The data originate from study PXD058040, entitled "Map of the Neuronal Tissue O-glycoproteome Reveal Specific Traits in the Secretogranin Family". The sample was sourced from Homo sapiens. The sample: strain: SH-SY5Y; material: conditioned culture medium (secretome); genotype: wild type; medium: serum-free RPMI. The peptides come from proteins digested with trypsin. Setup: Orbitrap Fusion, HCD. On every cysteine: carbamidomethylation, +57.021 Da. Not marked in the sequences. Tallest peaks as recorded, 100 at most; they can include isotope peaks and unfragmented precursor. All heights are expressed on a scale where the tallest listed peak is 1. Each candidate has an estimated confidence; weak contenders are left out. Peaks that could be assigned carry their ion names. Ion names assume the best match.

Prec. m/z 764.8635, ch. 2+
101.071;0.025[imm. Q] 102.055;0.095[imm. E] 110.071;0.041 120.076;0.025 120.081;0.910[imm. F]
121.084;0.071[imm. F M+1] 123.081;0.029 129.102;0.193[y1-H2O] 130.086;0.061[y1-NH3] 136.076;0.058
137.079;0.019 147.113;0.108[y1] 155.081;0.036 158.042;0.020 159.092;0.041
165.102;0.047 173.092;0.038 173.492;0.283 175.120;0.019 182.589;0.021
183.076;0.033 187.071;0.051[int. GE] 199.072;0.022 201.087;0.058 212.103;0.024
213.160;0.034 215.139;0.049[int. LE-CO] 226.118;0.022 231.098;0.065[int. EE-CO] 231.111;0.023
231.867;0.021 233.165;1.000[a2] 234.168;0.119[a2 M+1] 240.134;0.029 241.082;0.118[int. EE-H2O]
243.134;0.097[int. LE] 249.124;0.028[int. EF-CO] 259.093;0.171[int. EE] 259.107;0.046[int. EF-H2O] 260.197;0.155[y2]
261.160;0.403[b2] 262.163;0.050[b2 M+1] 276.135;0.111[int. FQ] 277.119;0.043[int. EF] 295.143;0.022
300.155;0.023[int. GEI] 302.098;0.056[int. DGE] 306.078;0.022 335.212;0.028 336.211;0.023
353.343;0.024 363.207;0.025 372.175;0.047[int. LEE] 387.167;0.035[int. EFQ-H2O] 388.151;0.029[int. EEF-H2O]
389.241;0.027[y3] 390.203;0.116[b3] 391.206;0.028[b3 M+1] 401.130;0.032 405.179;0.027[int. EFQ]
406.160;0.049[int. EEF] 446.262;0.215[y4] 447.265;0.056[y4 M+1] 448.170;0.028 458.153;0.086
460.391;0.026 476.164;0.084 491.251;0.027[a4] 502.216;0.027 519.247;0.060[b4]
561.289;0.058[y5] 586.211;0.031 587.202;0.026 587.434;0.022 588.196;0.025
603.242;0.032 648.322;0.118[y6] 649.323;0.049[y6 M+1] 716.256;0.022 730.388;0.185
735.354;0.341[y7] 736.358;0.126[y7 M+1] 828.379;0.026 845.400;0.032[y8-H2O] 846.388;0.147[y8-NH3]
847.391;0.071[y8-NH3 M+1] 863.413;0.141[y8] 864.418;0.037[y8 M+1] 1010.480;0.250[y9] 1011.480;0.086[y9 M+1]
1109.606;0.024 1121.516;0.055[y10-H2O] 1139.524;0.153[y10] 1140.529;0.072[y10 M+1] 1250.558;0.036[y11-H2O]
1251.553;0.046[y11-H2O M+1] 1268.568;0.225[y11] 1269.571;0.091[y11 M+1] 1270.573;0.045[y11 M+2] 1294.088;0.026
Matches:
#1 FLEEFQSSDGEIK - 99%
Molecular formula: C68H101N15O25 | Calculated monoisotopic mass: 1527.7093 Da | Matched intensity: 79% | Bond coverage: 11 of 12 | Precursor neutral mass: 1527.712 Da | Cleavage: one end was not made by the enzyme